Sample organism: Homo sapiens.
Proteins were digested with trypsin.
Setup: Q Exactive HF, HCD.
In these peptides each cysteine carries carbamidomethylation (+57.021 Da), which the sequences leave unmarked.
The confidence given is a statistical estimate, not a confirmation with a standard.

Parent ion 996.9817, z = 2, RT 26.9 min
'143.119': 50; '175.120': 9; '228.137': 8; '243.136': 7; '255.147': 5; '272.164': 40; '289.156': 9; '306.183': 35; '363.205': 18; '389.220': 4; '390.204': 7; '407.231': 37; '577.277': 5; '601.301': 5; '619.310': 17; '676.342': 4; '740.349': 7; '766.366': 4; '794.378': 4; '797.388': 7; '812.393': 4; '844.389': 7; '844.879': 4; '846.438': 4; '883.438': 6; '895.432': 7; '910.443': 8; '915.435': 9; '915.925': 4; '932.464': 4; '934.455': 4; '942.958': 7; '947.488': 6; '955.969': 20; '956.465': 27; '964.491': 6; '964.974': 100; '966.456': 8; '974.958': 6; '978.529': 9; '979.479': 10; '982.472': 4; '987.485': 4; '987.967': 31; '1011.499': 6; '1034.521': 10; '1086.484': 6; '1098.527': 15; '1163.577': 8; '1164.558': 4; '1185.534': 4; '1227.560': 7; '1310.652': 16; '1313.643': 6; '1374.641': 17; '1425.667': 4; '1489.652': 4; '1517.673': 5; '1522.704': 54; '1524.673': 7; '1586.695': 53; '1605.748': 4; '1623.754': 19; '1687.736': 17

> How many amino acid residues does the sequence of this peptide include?
Residue count: 17.

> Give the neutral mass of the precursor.
It comes to 1991.949 Da, via (m/z − 1.00728) × 2.

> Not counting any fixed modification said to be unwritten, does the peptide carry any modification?
Yes. To report: methylation on K2 and oxidation on M15.

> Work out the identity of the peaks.
y_1 (175.120); y_5 (577.277); y_6 (740.349); y_8 (910.443); y_9 (1011.499); y_10 (1098.527); y_11 (1227.560); y_12 (1374.641); y_13 (1489.652); y_14 (1586.695); y_15 (1687.736); y_15^2+ (844.389); y_16^2+ (915.435); b_2 (306.183); b_3 (407.231); b_5 (619.310); b_6 (766.366); b_7 (895.432); y_2-17 (255.147); y_6-64 (676.342); y_11-64 (1163.577); y_13-64 (1425.667); y_15-64^2+ (812.393); y_16-64^2+ (883.438); b_2-17 (289.156); b_3-18 (389.220); b_3-17 (390.204); b_5-18 (601.301); prec-64^2+ (964.974); prec-18^2+ (987.967); int(TGL) (272.164)

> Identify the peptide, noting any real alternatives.
#1 YK(+14.02)TPDFESTGLYSAM(+15.99)PR	high

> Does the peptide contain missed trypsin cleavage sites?
Zero missed sites.

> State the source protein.
Glycine amidinotransferase, mitochondrial (GATM, P50440), residues 153 to 169.

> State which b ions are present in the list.
b2, b3, b5, b6 and b7.

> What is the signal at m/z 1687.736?
m/z 1687.736 is y_15: the last 15 residues (TPDFESTGLYSAMPR), charge 1+.